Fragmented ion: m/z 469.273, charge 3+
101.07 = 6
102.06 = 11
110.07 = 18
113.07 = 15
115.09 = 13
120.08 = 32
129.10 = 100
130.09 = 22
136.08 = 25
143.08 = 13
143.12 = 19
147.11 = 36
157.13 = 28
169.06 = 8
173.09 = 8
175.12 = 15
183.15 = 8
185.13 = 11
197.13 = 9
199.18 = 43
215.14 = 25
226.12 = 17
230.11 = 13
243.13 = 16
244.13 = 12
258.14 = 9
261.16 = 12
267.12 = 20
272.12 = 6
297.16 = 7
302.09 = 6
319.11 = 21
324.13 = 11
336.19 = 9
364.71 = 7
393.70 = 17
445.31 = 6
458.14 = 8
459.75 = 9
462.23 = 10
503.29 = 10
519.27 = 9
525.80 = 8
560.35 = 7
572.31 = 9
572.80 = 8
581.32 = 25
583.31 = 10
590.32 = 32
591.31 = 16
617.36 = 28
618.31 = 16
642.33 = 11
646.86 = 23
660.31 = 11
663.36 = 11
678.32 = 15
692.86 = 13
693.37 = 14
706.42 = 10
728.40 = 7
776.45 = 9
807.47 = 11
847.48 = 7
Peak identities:
y1+ +K	147.11
y2+ +N	261.16
y6+	706.42
y7+ +T	807.47
y9++ +DK	525.80
y10++ +E	590.32
y11++ +I	646.86
y1-H2O+	129.10
y1-NH3+	130.09
y2-NH3+	244.13
y10-H2O++	581.32
a2+	199.18
imm E	102.06
imm F	120.08
Candidate peptides:
- IIEDKTFGLKNK: 0.99
PTMs: none
Explained intensity: 38%
Cleavages seen: 7 of 11
Species: Mus musculus
Neutral mass: 1404.797 Da
Order not fixed by the main ion series: D4-K5, F7-K10

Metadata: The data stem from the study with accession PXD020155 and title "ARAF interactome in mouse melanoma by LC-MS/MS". The sample material stems from Mus musculus. The digestion used trypsin. Acquisition details: instrument Q Exactive HF-X, fragmentation HCD.